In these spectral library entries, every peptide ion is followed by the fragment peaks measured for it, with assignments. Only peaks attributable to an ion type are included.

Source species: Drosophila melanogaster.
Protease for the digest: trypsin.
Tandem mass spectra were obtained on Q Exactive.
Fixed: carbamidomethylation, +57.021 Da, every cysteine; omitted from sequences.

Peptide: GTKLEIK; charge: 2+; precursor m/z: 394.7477
'129.102': 1000 [y1-H2O]
'84.081': 694 [Imm-K-NH3]
'86.097': 353 [Imm-L/I]
'147.113': 331 [y1]
'260.197': 269 [y2]
'130.086': 204 [y1-NH3]
'502.323': 140 [y4]
'131.081': 128 [a2]
'385.742': 122 [prec-H2O 2+]
'315.712': 107 [y5 2+]
'307.199': 84 [y5-NH3 2+]
'159.076': 81 [b2]
'371.229': 80 [y3-H2O]
'630.419': 77 [y5]
'366.235': 71 [y6 2+]
'529.301': 65 [b5]
'242.185': 58 [y2-H2O]
'243.133': 56 [int LE]
'382.244': 54 [b4-H2O]
'74.061': 53 [Imm-T]
'400.255': 43 [b4]
'389.240': 42 [y3]
'84.045': 41 [Imm-E-H2O]
'386.236': 37 [prec-NH3 2+]
'101.108': 36 [Imm-K]
'269.160': 31 [b3-H2O]
'102.055': 28 [Imm-E]
'484.310': 24 [y4-H2O]
'230.150': 15 [int TK]
'511.285': 15 [b5-H2O]
'287.170': 14 [b3]
'357.230': 13 [y6-H2O 2+]
'212.140': 12 [int TK-H2O]
'501.302': 11 [a5]
'141.065': 10 [b2-H2O]
'215.139': 10 [int LE-CO]
Match confidence: high